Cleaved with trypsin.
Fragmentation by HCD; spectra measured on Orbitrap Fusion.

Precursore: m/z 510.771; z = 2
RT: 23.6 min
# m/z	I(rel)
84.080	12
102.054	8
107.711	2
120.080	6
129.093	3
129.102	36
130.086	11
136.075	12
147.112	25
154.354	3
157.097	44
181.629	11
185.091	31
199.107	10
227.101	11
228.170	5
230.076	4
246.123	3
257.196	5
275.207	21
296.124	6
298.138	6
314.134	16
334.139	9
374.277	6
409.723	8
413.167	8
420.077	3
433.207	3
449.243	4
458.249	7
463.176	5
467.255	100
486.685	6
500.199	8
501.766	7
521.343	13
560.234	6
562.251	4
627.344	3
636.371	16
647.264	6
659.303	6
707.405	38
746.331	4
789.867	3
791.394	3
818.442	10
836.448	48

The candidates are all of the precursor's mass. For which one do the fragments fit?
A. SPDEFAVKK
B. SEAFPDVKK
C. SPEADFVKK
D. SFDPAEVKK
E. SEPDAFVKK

Result: C, SPEADFVKK.

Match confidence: 99%
Fragment assignments: 84.08: imm(K-NH3), 102.05: imm(E), 120.08: imm(F), 129.10: y(1)-H2O, 130.09: y(1)-NH3, 147.11: y(1), 157.10: a(2), 185.09: b(2), 199.11: internal PE-CO, 227.10: internal PE, 228.17: internal VK, 257.20: y(2)-H2O, 275.21: y(2), 296.12: b(3)-H2O, 298.14: internal PEA, 314.13: b(3), 334.14: internal ADF, 374.28: y(3), 409.72: y(7)-H2O^2, 413.17: internal PEAD, 433.21: internal ADFV, 458.25: y(8)-H2O^2, 467.26: y(8)^2, 500.20: b(5), 501.77: prec-H2O^2, 521.34: y(4), 560.23: internal PEADF, 636.37: y(5), 647.26: b(6), 659.30: internal PEADFV, 707.41: y(6), 746.33: b(7), 818.44: y(7)-H2O, 836.45: y(7)